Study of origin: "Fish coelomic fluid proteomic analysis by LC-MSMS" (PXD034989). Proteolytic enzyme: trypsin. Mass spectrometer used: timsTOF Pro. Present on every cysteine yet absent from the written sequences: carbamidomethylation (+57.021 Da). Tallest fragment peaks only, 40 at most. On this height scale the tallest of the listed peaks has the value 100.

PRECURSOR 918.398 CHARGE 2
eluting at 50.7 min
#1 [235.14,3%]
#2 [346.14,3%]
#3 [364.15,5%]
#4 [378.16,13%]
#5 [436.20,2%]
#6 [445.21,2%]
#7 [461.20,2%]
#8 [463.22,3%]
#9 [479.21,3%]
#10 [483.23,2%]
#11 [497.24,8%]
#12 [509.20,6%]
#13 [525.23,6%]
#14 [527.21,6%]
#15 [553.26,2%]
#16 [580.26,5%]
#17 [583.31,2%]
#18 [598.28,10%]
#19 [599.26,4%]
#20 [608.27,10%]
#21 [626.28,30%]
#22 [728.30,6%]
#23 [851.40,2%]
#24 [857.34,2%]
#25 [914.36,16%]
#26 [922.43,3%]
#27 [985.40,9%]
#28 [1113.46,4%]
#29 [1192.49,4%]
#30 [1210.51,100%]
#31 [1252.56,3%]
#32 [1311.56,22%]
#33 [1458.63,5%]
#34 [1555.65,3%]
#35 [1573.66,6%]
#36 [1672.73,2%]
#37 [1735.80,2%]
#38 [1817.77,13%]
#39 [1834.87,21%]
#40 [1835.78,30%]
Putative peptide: YVDFTPQAGEEYTCR [confident, 99%]
Mods: only the fixed ones | Chemical formula: C80H114N20O28S | Calculated mass: 1834.7832 Da | Share of listed intensity explained: 81% | Cleavages seen: 12 of 14 | Measured neutral mass: 1834.781 Da | Stretches of unproven order: T13-R15
Annotation: 235.14 -> a2, 346.14 -> int(DFT-H2O), 364.15 -> int(DFT), 378.16 -> b3, 436.20 -> y3, 461.20 -> int(DFTP), 463.22 -> int(VDFT), 497.24 -> a4, 525.23 -> b4, 598.28 -> a5, 599.26 -> y4, 608.27 -> b5-H2O, 626.28 -> b5, 728.30 -> y5, 851.40 -> b7, 857.34 -> y6, 914.36 -> y7, 922.43 -> b8, 985.40 -> y8, 1113.46 -> y9, 1210.51 -> y10, 1311.56 -> y11, 1458.63 -> y12, 1555.65 -> y13-H2O, 1573.66 -> y13, 1672.73 -> y14, 1835.78 -> precursor